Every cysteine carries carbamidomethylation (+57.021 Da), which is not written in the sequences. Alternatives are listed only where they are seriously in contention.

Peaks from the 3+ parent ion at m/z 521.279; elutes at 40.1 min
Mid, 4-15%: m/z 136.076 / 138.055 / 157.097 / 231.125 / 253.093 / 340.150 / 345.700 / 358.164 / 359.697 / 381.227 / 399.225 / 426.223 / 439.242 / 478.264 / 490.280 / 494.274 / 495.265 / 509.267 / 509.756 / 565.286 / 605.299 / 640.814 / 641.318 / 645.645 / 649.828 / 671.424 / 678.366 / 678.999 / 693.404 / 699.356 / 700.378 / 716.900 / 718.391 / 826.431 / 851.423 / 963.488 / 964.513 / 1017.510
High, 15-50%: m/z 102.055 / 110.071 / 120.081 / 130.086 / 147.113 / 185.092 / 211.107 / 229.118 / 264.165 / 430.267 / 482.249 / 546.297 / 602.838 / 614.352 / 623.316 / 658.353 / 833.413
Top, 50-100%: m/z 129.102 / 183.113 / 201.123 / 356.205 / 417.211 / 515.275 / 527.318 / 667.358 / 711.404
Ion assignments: y1 147.11, y4 430.27, y5 527.32, y5^2 264.17, y6 614.35, y7 711.40, y7^2 356.21, y8 826.43, y9 963.49, y9^2 482.25, y10^2 546.30, y11^2 602.84, y12^2 667.36, y13^2 716.90, y13^3 478.26, b2 229.12, b3 358.16, b7 851.42, y1-H2O 129.10, y1-NH3 130.09, y12-H2O^2 658.35, b2-H2O 211.11, b3-H2O 340.15, b6-H2O 718.39, b6-H2O^2 359.70, b7-H2O 833.41, b7-H2O^2 417.21, b9-H2O 1017.51, b12-H2O^2 649.83, b13-H2O^2 699.36, a1 102.06, a2 201.12, p-H2O^3 515.28, int(PS-CO) 157.10, int(PS) 185.09, int(HD) 253.09, int(LKHD) 494.27, imm H 110.07
Match: EVELKHDPSPPSVK
Confidence: 99%
Calculated monoisotopic mass: 1560.8148 Da; Observed mass: 1560.815 Da; Order not fixed by the main ion series: P11-V13

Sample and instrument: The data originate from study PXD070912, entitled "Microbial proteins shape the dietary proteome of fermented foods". Recorded for this sample: material: tempeh; extract: SDS lysate, S-Trap tryptic peptides. The peptides result from digestion with trypsin. MS/MS on Orbitrap Exploris 480, fragmentation by HCD.